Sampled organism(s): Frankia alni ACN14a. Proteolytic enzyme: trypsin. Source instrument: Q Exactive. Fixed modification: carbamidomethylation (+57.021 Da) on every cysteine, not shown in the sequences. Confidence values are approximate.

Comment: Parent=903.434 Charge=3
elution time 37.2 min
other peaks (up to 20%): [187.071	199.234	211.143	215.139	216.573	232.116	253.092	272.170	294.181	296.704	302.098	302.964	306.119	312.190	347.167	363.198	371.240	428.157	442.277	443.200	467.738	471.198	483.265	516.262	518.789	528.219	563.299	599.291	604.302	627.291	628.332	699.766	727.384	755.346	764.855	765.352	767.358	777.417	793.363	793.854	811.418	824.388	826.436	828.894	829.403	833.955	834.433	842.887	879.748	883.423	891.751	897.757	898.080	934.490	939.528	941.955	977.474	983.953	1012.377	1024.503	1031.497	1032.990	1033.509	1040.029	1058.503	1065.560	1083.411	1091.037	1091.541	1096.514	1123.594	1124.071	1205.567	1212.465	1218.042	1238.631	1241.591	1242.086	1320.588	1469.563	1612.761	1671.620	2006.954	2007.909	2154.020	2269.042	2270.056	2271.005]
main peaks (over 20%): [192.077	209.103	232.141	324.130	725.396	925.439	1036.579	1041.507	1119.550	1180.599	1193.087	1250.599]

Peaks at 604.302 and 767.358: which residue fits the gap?
Observed 163.056, residue mass 163.063, matched to tyrosine (Y).

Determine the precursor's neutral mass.
2707.280 Da, i.e. (m/z − 1.00728) × 3.

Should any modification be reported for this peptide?
No, none to report.

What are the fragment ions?
209.103 (b_2); 232.141 (y_2); 1250.599 (y_24++); 1193.087 (y_23++); 324.130 (b_3); 1119.550 (y_22++); 1180.599 (y_12); 1041.507 (y_20++); 925.439 (y_9); 627.291 (b_6); 824.388 (y_8); 977.474 (y_19++); 1024.503 (y_10); 1091.541 (y_21++ iso1); 879.748 (y_25+++); 528.219 (b_5); 347.167 (y_3); 306.119 (b_3-H2O); 253.092 (int. HD); 842.887 (b_16++); 604.302 (y_6); 1612.761 (y_16); 1032.990 (y_20-NH3++); 897.757 (precursor-NH3+++); 471.198 (b_4); 793.363 (b_15++); 1242.086 (y_24-NH3++); 1091.037 (y_21++); 883.423 (b_17-H2O++); 1096.514 (b_10); 755.346 (b_7); 941.955 (y_18++); 765.352 (b_14++ iso1); 599.291 (a_6); 1241.591 (y_24-H2O++); 767.358 (y_7); 764.855 (b_14++)

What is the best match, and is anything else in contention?
AHDFGVQANRPYGDGVVTGYGTVDGR
Confidence: high, 99%